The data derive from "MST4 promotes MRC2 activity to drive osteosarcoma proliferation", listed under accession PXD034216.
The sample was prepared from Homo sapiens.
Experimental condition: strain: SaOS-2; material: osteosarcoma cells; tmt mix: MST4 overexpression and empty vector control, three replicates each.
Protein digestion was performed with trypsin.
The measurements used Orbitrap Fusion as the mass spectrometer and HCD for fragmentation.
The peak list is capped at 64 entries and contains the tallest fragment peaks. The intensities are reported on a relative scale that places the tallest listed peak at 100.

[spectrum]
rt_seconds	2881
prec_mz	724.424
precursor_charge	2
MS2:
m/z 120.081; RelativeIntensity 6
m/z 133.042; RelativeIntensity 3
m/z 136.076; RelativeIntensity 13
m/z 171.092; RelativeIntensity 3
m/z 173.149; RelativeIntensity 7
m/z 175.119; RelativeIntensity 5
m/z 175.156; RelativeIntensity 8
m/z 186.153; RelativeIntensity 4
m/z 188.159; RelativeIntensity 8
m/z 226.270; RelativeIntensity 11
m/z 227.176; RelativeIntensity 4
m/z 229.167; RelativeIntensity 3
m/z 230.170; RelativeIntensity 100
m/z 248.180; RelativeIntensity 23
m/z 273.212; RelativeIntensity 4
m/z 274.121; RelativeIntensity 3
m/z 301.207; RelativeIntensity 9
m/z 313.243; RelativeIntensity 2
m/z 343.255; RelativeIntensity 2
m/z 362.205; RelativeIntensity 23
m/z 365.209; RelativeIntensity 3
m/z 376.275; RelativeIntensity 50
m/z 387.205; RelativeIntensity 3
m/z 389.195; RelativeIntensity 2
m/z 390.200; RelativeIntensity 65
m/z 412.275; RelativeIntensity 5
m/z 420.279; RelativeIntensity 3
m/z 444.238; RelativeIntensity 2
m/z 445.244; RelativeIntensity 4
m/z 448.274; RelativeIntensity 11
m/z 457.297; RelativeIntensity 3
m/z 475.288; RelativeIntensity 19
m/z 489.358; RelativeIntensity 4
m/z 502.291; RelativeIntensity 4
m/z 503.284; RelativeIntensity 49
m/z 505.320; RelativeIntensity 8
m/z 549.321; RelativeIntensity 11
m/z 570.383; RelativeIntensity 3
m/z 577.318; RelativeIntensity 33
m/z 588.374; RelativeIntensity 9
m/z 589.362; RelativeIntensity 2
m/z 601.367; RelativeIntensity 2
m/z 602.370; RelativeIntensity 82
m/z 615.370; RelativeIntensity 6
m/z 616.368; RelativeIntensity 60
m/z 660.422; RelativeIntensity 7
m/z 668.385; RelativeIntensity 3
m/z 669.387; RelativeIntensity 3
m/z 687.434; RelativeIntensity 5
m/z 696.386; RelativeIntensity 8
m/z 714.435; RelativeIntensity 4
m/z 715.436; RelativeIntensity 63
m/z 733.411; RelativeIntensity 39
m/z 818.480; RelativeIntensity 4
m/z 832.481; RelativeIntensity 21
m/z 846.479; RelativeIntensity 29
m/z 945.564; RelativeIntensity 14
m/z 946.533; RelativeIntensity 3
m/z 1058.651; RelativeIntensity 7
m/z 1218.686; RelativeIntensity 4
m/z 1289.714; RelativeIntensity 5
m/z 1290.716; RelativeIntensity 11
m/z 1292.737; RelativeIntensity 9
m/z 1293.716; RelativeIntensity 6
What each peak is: 376.275 is y1 +K[TMT6plex], 505.320 is y2 +E, 602.370 is y3 +P, 733.411 is y4 +M, 832.481 is y5 +V, 945.564 is y6 +I, 1058.651 is y7 +I, 390.200 is b1 +[TMT6plex]-C[Carbamidomethyl], 503.284 is b2 +I, 616.368 is b3 +I, 715.436 is b4 +V, 846.479 is b5 +M, 362.205 is a1, 475.288 is a2, 588.374 is a3, 818.480 is a5, 227.176 is int. II, 133.042 is Imm-C(cam), 230.170 is intact tag
Candidate: [TMT6plex]-C[Carbamidomethyl]IIVMPEK[TMT6plex] (prob. 0.99)
Modified residues: a TMT 6/10/11-plex tag on the N-terminus, carbamidomethylation on C1 and a TMT 6/10/11-plex tag on K8
Elemental formula: C59[13C]8H116N12[15N]2O16S2
Theoretical neutral mass: 1446.8344 Da
Matched intensity: 70%
Backbone bonds with an ion: 7 of 7
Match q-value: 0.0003
Protein: Cystathionine beta-synthase (CBS, P35520)
Observed mass: 1446.833 Da
Residues the ladder does not order: none